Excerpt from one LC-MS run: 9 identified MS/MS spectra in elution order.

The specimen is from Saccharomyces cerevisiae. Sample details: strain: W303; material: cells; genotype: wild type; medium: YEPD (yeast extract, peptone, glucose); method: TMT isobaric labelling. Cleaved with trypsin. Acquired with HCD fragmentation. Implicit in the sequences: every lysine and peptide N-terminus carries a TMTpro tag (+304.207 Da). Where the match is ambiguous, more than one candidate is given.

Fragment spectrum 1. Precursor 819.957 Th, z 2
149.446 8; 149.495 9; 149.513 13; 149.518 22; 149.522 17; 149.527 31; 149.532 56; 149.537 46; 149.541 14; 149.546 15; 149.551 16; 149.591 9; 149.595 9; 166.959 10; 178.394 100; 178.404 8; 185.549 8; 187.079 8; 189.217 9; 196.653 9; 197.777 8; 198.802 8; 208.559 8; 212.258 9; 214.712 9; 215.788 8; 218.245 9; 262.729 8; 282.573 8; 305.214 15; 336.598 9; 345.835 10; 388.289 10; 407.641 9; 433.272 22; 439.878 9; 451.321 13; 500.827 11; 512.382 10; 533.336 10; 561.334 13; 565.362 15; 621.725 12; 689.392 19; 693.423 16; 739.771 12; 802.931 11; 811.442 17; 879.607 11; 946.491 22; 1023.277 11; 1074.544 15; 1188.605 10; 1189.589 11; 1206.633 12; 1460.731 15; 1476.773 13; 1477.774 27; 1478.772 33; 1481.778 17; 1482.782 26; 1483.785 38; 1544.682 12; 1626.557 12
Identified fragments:
451.32 → y1 +K
565.36 → y2 +N
693.42 → y3 +Q
1206.63 → y7
433.27 → b1 +Q
561.33 → b2 +Q
689.39 → b3 +Q
946.49 → b5 +EQ
1074.54 → b6 +Q
1188.61 → b7 +N
533.34 → a2
811.44 → parent-17^2+
305.21 → whole tag
Candidate: QQQEQQNK, 99%
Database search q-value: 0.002 | Source protein: tRNA-aminoacylation cofactor ARC1 (ARC1, P46672) | Taxon: Saccharomyces cerevisiae

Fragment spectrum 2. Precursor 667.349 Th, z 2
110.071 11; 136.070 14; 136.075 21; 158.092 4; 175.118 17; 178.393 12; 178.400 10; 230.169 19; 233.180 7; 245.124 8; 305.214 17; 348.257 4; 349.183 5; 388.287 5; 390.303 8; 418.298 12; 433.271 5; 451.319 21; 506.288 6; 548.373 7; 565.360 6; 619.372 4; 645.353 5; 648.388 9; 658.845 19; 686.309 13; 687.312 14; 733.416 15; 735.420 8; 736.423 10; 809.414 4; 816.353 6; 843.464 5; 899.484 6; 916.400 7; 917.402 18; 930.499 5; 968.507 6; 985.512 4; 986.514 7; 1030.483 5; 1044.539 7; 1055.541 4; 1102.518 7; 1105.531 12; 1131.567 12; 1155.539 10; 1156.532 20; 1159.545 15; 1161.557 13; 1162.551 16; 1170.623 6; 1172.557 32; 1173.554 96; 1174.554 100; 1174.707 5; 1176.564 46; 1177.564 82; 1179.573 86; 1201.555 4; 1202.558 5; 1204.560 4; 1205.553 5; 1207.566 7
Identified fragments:
175.12 → y1 +R
349.18 → y3 +SS
686.31 → y6 +SYS
916.40 → y8 +TE
418.30 → b1 +L
648.39 → b3 +TE
735.42 → b4 +S
985.51 → b6 +YS
158.09 → y1-17
245.12 → y2-17
390.30 → a1
136.08 → imm. Y
305.21 → whole tag
Candidate: LTESYSSSR, 90%
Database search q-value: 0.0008 | Source protein: Ubiquitin-activating enzyme E1 1 (UBA1, P22515) | Taxon: Saccharomyces cerevisiae

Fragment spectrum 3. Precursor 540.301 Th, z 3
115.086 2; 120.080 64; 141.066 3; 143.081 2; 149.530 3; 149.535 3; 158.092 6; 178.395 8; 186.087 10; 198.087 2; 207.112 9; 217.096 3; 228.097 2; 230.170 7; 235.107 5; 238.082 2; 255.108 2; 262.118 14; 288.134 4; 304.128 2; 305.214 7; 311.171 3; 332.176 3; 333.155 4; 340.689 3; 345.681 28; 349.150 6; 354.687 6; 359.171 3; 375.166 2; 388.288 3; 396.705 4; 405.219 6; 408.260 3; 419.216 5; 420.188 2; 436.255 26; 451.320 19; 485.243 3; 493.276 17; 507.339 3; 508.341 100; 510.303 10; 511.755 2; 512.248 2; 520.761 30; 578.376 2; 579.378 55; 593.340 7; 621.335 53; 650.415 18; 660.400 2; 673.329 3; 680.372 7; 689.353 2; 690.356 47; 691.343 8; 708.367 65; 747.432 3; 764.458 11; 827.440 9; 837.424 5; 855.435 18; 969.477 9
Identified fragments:
451.32 → y1 +K
508.34 → y2 +G
579.38 → y3 +A
650.42 → y4 +A
764.46 → y5 +N
436.26 → b1 +M
493.28 → b2 +G
621.34 → b3 +Q
708.37 → b4 +S
855.44 → b5 +F
969.48 → b6 +N
747.43 → y5-17
690.36 → b4-18
691.34 → b4-17
837.42 → b5-18
408.26 → a1
593.34 → a3
680.37 → a4
827.44 → a5
115.09 → internal AA-28
143.08 → internal AA
158.09 → internal GQ-28
186.09 → internal GQ
207.11 → internal SF-28
217.10 → internal SF-18
235.11 → internal SF
262.12 → internal FN
333.16 → internal FNA
349.15 → internal SFN
420.19 → internal GQSF
120.08 → imm. F
305.21 → whole tag
Candidate: MGQSFNAAGK, 99%
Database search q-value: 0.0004 | Source protein: Mitochondrial import inner membrane translocase subunit TIM10 (TIM10, P87108) | Taxon: Saccharomyces cerevisiae

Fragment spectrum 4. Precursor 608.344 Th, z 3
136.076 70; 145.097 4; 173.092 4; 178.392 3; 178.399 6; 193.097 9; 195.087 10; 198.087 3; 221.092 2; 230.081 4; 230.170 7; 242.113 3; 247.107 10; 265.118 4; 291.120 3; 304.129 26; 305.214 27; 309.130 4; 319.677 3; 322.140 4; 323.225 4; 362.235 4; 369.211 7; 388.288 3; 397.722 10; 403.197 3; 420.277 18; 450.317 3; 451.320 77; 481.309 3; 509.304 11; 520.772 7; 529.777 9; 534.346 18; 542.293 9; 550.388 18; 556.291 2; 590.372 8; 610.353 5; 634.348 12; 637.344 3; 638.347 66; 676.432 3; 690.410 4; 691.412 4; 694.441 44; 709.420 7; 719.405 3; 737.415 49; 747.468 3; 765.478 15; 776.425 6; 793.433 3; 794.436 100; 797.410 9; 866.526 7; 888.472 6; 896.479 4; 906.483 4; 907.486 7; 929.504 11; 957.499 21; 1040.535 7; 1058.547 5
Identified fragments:
451.32 → y1 +K
550.39 → y2 +V
694.44 → y4 +SG
765.48 → y5 +A
866.53 → y6 +T
362.24 → b1 +G
509.30 → b2 +F
638.35 → b3 +E
737.42 → b4 +V
794.44 → b5 +G
957.50 → b6 +Y
1058.55 → b7 +T
676.43 → y4-18
747.47 → y5-18
719.41 → b4-18
776.43 → b5-18
1040.54 → b7-18
481.31 → a2
610.35 → a3
709.42 → a4
929.50 → a6
145.10 → internal TA-28
173.09 → internal TA
193.10 → internal GY-28
221.09 → internal GY
247.11 → internal YT-18
265.12 → internal YT
304.13 → internal GYT-18
322.14 → internal GYT
136.08 → imm. Y
305.21 → whole tag
Candidate: GFEVGYTASGVK, 99%
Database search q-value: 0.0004 | Source protein: Arginine biosynthesis bifunctional protein ArgJ, mitochondrial (ARG7, Q04728) | Taxon: Saccharomyces cerevisiae

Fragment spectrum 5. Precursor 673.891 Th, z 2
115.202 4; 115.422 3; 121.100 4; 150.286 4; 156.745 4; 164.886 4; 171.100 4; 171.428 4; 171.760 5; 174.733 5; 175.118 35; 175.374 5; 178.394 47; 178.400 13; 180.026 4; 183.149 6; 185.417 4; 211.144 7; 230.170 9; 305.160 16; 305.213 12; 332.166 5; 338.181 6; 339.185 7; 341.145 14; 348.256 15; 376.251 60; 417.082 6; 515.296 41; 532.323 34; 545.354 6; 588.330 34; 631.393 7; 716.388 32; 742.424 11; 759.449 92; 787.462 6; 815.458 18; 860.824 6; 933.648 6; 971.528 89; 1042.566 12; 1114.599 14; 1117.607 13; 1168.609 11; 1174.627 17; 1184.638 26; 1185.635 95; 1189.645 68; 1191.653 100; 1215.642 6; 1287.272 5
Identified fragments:
175.12 → y1 +R
532.32 → y4 +PLF
631.39 → y5 +V
759.45 → y6 +Q
971.53 → y8 +PD
376.25 → b1 +A
588.33 → b3 +PD
716.39 → b4 +Q
815.46 → b5 +V
305.16 → y2-17
515.30 → y4-17
742.42 → y6-17
348.26 → a1
787.46 → a5
183.15 → internal PL-28
211.14 → internal PL
341.15 → internal PDQ
305.21 → whole tag
Candidate: APDQVPLFR, 98%
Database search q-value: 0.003 | Source protein: Coronin-like protein (CRN1, Q06440) | Taxon: Saccharomyces cerevisiae

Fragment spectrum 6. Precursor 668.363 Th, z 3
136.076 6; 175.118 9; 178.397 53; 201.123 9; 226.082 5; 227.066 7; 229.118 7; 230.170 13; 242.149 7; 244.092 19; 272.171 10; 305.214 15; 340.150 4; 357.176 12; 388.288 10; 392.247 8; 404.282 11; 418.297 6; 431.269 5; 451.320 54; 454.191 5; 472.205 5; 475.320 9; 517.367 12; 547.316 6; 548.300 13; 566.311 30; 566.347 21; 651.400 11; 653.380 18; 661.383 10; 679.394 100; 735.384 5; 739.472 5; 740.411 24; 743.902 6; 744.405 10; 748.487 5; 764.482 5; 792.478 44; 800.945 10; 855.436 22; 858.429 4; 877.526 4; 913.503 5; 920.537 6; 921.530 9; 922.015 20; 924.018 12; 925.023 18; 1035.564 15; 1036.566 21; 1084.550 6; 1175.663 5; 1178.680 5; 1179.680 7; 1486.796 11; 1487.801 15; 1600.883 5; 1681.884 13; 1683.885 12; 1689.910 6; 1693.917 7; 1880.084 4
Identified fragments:
451.32 → y1 +K
566.35 → y2 +D
653.38 → y3 +S
740.41 → y4 +S
855.44 → y5 +D
392.25 → b1 +S
566.31 → b3 +SS
679.39 → b4 +L
792.48 → b5 +I
920.54 → b6 +Q
1035.56 → b7 +D
548.30 → b3-18
661.38 → b4-18
651.40 → a4
764.48 → a5
201.12 → internal SL
229.12 → internal DL
242.15 → internal IQ
244.09 → internal QD
357.18 → internal IQD
472.21 → internal QDLD
305.21 → whole tag
Candidate: SSSLIQDLDSSDK, 99%
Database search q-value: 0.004 | Source protein: Nucleolar protein 58 (NOP58, Q12499) | Taxon: Saccharomyces cerevisiae

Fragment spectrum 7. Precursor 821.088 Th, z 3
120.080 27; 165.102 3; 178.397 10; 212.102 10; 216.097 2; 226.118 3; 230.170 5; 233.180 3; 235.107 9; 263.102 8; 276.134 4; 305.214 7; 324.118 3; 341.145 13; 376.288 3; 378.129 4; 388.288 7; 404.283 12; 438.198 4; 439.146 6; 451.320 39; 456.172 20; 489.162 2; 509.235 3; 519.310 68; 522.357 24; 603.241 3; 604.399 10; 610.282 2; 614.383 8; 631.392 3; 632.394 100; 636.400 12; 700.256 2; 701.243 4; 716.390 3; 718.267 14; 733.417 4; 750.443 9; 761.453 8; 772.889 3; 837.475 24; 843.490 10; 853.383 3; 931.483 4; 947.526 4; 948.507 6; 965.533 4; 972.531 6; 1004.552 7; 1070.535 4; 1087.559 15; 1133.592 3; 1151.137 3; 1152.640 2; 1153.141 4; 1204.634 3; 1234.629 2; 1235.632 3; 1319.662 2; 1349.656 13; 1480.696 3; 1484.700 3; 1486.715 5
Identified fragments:
451.32 → y1 +K
522.36 → y2 +A
636.40 → y3 +N
750.44 → y4 +N
837.48 → y5 +S
965.53 → y6 +Q
404.28 → b1 +V
519.31 → b2 +D
632.39 → b3 +I
843.49 → b5 +PN
972.53 → b6 +E
1087.56 → b7 +D
1234.63 → b8 +F
1349.66 → b9 +D
733.42 → y4-17
947.53 → y6-18
948.51 → y6-17
614.38 → b3-18
1070.54 → b7-17
376.29 → a1
604.40 → a3
212.10 → internal PN
216.10 → internal QS
235.11 → internal DF-28
263.10 → internal DF
276.13 → internal FQ
341.15 → internal PNE
378.13 → internal DFD
456.17 → internal PNED
603.24 → internal PNEDF
718.27 → internal PNEDFD
120.08 → imm. F
305.21 → whole tag
1235.63 → b8 13C
Candidate: VDIPNEDFDFQSNNAK, 99%
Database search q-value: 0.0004 | Source protein: Protein SCD6 (SCD6, P45978) | Taxon: Saccharomyces cerevisiae

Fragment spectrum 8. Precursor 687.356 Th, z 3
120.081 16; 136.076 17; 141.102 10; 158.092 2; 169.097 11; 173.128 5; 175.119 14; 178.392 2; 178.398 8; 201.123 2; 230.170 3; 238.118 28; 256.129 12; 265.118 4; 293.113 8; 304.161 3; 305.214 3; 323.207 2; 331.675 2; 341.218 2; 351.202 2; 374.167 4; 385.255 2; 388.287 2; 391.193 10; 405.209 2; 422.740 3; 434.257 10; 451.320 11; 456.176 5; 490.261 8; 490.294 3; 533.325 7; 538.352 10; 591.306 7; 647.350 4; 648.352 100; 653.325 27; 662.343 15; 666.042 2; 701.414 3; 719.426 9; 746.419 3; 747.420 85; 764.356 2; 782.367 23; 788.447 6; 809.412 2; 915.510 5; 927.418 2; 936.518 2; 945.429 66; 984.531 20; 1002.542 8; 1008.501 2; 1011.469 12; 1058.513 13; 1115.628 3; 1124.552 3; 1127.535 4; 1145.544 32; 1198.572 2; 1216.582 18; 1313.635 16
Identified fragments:
175.12 → y1 +R
304.16 → y2 +E
391.19 → y3 +S
490.26 → y4 +V
653.33 → y5 +Y
782.37 → y6 +E
945.43 → y7 +Y
1058.51 → y8 +I
1145.54 → y9 +S
1216.58 → y10 +A
1313.64 → y11 +P
434.26 → b1 +E
533.33 → b2 +V
648.35 → b3 +D
747.42 → b4 +V
915.51 → b6 +PA
1002.54 → b7 +S
1115.63 → b8 +I
158.09 → y1-17
374.17 → y3-17
927.42 → y7-18
1127.54 → y9-18
1198.57 → y10-18
984.53 → b7-18
719.43 → a4
141.10 → internal PA-28
169.10 → internal PA
173.13 → internal SI-28
201.12 → internal SI
238.12 → internal PAS-18
256.13 → internal PAS
265.12 → internal YE-28
293.11 → internal YE
456.18 → internal YEY
136.08 → imm. Y
305.21 → whole tag
Candidate: EVDVPASIYEYVSER, 99%
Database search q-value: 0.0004 | Source protein: Protein SCP160 (SCP160, P06105) | Taxon: Saccharomyces cerevisiae

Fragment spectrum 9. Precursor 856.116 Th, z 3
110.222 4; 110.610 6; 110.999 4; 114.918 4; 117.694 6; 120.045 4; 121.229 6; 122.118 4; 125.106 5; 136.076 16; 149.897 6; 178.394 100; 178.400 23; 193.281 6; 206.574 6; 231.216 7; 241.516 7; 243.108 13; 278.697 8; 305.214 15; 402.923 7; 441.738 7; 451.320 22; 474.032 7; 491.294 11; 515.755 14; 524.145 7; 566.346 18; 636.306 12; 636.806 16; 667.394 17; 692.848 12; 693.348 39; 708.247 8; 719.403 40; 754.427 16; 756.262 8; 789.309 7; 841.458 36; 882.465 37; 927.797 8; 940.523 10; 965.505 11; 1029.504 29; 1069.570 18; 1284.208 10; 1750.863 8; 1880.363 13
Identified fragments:
451.32 → y1 +K
566.35 → y2 +D
667.39 → y3 +T
754.43 → y4 +S
841.46 → y5 +S
940.52 → y6 +V
1069.57 → y7 +E
491.29 → b1 +W
719.40 → b3 +ID
882.47 → b4 +Y
1029.50 → b5 +M(+15.99)
965.51 → b5-64
136.08 → imm. Y
305.21 → whole tag
Candidate: WIDYM(+15.99)QNLLEVSSTDK, 99%
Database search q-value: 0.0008 | Source protein: tRNA-aminoacylation cofactor ARC1 (ARC1, P46672) | Taxon: Saccharomyces cerevisiae